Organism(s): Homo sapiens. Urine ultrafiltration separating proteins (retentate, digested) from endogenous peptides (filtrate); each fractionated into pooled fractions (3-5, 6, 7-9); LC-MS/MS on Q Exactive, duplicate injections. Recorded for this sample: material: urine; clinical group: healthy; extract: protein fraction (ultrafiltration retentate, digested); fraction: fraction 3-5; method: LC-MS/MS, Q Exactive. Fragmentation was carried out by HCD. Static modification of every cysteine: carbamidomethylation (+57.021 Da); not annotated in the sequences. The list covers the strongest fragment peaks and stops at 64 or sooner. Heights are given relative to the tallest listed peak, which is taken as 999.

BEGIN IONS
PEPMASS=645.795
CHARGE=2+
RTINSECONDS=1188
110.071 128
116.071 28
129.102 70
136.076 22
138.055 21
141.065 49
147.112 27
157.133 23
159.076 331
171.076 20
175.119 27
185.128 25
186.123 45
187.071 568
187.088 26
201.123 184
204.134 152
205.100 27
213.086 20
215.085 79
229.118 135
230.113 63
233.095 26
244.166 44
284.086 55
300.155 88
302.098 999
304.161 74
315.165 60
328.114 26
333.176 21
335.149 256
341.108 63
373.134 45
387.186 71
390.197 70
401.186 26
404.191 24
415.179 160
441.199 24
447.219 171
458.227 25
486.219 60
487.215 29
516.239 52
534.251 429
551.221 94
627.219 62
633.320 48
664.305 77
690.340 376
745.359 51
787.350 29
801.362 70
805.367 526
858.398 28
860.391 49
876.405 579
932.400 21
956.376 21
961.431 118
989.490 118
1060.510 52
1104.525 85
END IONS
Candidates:
  DADLADGVSGGEGK | confident
Modifications: none
Share of listed intensity explained: 76%
Bonds covered: 12 of 13
Taxon: Homo sapiens
Measured neutral mass: 1289.575 Da
Residues the ladder does not order: D1-A2
Assignments:
m/z 147.112: y(1) +K
m/z 204.134: y(2) +G
m/z 333.176: y(3) +E
m/z 390.197: y(4) +G
m/z 447.219: y(5) +G
m/z 534.251: y(6) +S
m/z 633.320: y(7) +V
m/z 690.340: y(8) +G
m/z 805.367: y(9) +D
m/z 876.405: y(10) +A
m/z 989.490: y(11) +L
m/z 1104.525: y(12) +D
m/z 187.071: b(2) +DA
m/z 302.098: b(3) +D
m/z 415.179: b(4) +L
m/z 486.219: b(5) +A
m/z 129.102: y(1)-18
m/z 186.123: y(2)-18
m/z 315.165: y(3)-18
m/z 516.239: y(6)-18
m/z 787.350: y(9)-18
m/z 858.398: y(10)-18
m/z 284.086: b(3)-18
m/z 159.076: a(2)
m/z 387.186: a(4)
m/z 458.227: a(5)
m/z 157.133: LA-28 internal
m/z 185.128: LA internal
m/z 201.123: DL-28 internal
m/z 229.118: DL internal
m/z 300.155: ADL internal